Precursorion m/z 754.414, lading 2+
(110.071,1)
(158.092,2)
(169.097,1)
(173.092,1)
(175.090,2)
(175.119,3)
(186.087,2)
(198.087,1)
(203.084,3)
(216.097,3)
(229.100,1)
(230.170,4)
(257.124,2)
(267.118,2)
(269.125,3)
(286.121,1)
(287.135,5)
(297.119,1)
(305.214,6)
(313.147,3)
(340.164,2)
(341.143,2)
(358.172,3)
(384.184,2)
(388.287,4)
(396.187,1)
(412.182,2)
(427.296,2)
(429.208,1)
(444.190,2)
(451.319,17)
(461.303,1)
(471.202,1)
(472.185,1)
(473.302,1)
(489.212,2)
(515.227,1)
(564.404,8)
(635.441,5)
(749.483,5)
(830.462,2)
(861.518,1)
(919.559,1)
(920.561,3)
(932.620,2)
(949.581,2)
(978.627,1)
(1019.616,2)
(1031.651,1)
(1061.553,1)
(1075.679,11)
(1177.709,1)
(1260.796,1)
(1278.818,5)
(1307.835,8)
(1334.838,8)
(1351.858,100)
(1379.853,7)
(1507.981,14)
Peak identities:
m/z 451.319: y1
m/z 564.404: y2
m/z 635.441: y3
m/z 749.483: y4
m/z 1019.616: y7
m/z 203.084: b2
m/z 489.212: b5
m/z 286.121: b3-H2O
m/z 471.202: b5-H2O
m/z 472.185: b5-NH3
m/z 175.090: a2
m/z 305.214: tag ion
What it could be:
  MATNAAAQNAIK(tmtpro)	firm
PTMs: a TMTpro tag on K12
Chemical formula: C57[13C]7H111N17[15N]2O20S
Calculated monoisotopic mass: 1506.8149 Da
Intensity explained: 19%
Precursor neutral mass: 1506.813 Da
Order taken from the database: M1-A2, T3-A5, A6-Q8

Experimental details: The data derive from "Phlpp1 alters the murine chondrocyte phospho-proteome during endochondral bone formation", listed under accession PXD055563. Sample: Mus musculus. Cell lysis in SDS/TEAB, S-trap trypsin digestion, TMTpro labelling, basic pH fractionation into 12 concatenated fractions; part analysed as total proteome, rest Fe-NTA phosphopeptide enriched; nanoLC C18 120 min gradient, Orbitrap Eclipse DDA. Digestion was done with trypsin.